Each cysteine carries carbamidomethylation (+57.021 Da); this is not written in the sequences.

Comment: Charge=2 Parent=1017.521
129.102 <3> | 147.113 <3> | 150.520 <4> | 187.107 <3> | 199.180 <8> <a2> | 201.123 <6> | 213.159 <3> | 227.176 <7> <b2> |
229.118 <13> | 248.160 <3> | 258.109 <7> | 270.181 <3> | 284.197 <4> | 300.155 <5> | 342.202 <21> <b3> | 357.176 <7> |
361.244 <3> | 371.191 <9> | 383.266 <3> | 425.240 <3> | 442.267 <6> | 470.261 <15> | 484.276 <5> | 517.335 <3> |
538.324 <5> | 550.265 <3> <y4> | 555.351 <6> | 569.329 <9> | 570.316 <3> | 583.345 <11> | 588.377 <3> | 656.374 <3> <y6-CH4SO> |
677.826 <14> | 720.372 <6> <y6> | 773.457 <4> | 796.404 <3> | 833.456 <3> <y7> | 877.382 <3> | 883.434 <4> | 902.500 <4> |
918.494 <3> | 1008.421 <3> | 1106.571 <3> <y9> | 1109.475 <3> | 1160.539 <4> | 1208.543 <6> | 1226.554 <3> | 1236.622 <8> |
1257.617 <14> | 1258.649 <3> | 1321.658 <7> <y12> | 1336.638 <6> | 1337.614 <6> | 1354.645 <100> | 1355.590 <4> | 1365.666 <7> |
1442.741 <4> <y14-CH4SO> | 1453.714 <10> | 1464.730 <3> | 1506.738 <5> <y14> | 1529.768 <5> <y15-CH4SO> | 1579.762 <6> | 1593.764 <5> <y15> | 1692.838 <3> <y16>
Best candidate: ILDVSGQGGTSWIAVEM(+15.99)VR
Match confidence: secure
Modifications: oxidation on M17
Theoretical neutral mass: 2033.0252 Da
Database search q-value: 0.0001

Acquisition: enzyme=trypsin. Recorded with HCD fragmentation (instrument: Orbitrap Exploris 480).